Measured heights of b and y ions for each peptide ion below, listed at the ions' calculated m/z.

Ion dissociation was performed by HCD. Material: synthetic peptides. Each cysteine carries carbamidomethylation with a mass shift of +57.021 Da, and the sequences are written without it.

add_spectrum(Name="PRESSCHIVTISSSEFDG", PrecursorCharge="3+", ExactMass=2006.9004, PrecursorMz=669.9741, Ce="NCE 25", masses=[191.066,338.135,470.236,484.224,533.759,584.282,640.824,684.340,727.856,771.372,835.894,909.428,1066.510], heights=[287,158,68,124,109,195,185,225,85,177,1000,338,69], annotation=["y2","y3","b4","b8^2","b9^2","b10^2","b11^2","b12^2","b13^2","b14^2","b15^2","b16^2","b9"])

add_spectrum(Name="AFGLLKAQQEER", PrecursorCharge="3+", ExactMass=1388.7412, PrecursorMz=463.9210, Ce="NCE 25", masses=[175.119,219.113,276.134,304.162,380.683,389.218,433.204,444.730,501.272,557.814,561.263,586.325,659.859,689.321,701.434,760.358,829.493,888.453,1001.537], heights=[10,81,37,25,1,5,12,79,150,60,20,1000,72,26,1,98,1,31,9], annotation=["y1","b2","b3","y2","y6^2","b4","y3","y7^2","y8^2","y9^2","y4","y10^2","y11^2","y5","b7","y6","b8","y7","y8"])

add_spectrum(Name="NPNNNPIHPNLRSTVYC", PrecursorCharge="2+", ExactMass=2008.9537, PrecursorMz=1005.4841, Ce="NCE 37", masses=[179.048,212.103,326.146,342.112,440.189,554.232,728.872,898.445,1012.488,1109.541,1246.600,1359.684,1456.737,1570.779], heights=[142,216,139,49,190,76,71,71,69,1000,375,51,284,61], annotation=["y1","b2","b3","y2","b4","b5","y12^2","y7","y8","y9","y10","y11","y12","y13"])

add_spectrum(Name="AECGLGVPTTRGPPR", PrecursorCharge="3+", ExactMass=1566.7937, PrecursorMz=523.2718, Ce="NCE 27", masses=[201.087,342.201,361.118,418.139,441.251,490.785,519.296,531.223,575.838,582.347,588.245,600.296,604.349,684.364,748.886,881.495], heights=[174,27,82,35,301,73,998,30,242,5,7,5,854,1000,15,7], annotation=["b2","y6^2","b3","b4","y8^2","y9^2","y10^2","b5","y11^2","y5","b6","b12^2","y12^2","y13^2","y14^2","y8"])

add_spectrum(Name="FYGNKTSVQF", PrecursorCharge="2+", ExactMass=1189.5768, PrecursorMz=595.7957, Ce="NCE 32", masses=[166.086,294.145,311.139,368.160,399.693,440.730,449.227,482.203,513.256,581.293,610.298,709.388,711.346,798.378,823.431,880.452,897.446,1025.505,1043.516], heights=[823,275,420,75,25,39,55,87,43,45,121,147,137,258,76,1000,440,83,165], annotation=["y1","y2","b2","b3","b7^2","y8^2","b8^2","b4","b9^2","y5","b5","y6","b6","b7","y7","y8","b8","b9","y9"])

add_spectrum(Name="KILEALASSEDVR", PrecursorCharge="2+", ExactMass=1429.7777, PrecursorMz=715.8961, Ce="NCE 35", masses=[175.119,242.186,274.187,355.270,389.214,484.313,518.257,555.350,605.289,668.434,692.321,739.471,763.358,876.442,947.479,1076.522,1157.605,1189.606,1302.690], heights=[194,90,1000,98,50,38,17,49,58,55,224,38,402,306,400,368,36,594,111], annotation=["y1","b2","y2","b3","y3","b4","y4","b5","y5","b6","y6","b7","y7","y8","y9","y10","b11","y11","y12"])